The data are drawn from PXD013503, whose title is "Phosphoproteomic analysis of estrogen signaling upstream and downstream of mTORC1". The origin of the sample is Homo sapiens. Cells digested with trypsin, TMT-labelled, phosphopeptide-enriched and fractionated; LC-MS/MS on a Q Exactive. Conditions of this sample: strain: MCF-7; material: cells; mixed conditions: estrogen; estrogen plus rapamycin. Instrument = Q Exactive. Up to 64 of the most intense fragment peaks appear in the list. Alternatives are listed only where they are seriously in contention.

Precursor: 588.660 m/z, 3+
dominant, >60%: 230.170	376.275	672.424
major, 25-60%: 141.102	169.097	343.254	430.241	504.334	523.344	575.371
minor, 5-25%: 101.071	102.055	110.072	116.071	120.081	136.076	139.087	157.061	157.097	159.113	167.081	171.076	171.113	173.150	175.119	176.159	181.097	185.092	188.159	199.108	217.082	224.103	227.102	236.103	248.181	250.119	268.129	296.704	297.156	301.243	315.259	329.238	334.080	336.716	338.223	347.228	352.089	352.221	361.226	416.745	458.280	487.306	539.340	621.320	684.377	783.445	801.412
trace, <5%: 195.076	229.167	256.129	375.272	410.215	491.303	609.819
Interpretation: (tmt)-LPT(ph)PTSSVPAQK(tmt)
P(correct): 98%
Formula: C70[13C]8H133N16[15N]2O25P; Calculated monoisotopic mass: 1762.9636 Da; Intensity explained: 51%; Cleavages seen: 6 of 11; Source protein: WW domain-containing adapter protein with coiled-coil (WAC, Q9BTA9); Residues: 291-302; Organism: Homo sapiens; Residues the ladder does not order: P2-T3, P4-V8
Fragment ions:
* 101.071 = Q immonium
* 230.170 = cleaved tag
* 297.156 = internal PAQ
* 315.259 = a1
* 336.716 = y4^2
* 343.254 = b1
* 376.275 = y1
* 487.306 = y2-NH3
* 504.334 = y2
* 523.344 = b3-H3PO4
* 575.371 = y3
* 621.320 = b3
* 672.424 = y4
* 801.412 = b5-H2O